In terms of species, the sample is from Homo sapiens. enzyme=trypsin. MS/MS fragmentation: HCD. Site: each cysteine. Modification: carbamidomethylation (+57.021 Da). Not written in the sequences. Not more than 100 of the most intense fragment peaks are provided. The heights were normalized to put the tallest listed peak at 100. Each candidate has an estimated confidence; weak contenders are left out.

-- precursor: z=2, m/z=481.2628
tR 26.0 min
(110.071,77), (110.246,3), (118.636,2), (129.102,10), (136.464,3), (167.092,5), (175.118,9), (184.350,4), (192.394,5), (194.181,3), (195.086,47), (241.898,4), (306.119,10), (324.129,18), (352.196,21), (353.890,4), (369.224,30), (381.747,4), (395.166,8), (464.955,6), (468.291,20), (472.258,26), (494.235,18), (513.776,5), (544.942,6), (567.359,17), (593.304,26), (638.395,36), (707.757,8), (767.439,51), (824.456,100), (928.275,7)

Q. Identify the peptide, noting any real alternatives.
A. HGEAVVPPR
Estimated probability: 99%

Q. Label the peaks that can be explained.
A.
m/z 110.071: Imm-H
m/z 167.092: a2
m/z 175.118: y1
m/z 195.086: b2
m/z 306.119: b3-H2O
m/z 324.129: b3
m/z 352.196: y3-NH3
m/z 369.224: y3
m/z 395.166: b4
m/z 468.291: y4
m/z 472.258: prec-H2O 2+
m/z 494.235: b5
m/z 567.359: y5
m/z 593.304: b6
m/z 638.395: y6
m/z 767.439: y7
m/z 824.456: y8

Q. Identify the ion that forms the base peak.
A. The peak at m/z 824.456 belongs to y8, i.e. the last 8 residues (GEAVVPPR), charge 1+.

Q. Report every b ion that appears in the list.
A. b2, b3, b4, b5 and b6.